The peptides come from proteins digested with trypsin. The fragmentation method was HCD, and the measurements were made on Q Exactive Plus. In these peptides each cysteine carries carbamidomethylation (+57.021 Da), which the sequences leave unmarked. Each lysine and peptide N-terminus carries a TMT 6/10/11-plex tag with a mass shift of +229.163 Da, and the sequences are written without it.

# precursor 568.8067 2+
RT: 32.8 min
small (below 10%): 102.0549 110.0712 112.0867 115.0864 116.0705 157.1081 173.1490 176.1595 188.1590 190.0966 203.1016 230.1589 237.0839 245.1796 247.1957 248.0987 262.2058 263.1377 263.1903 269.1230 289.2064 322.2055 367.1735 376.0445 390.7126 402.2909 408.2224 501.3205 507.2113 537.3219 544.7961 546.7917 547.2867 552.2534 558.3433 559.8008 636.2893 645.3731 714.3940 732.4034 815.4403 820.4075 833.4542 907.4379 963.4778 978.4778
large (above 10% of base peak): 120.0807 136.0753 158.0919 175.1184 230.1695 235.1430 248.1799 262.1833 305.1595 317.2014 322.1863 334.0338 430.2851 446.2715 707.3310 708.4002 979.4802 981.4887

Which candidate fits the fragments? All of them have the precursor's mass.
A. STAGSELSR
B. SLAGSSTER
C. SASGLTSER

Which one? B, SLAGSSTER. Matching the b and y ions to the spectrum gives 3 for A, 11 for B and 5 for C.

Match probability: 99%
Peak assignments: immonium E 102.0549, immonium R-NH3 112.0867, y1-H2O 157.1081, y1-NH3 158.0919, y1 175.1184, tag ion 230.1695, a1 289.2064, b1 317.2014, a2 402.2909, b2 430.2851, b3 501.3205, b4 558.3433, prec-H2O^2 559.8008, y6 636.2893, b5 645.3731, y7 707.3310, b6-H2O 714.3940, b6 732.4034, b7-H2O 815.4403, y8 820.4075, b7 833.4542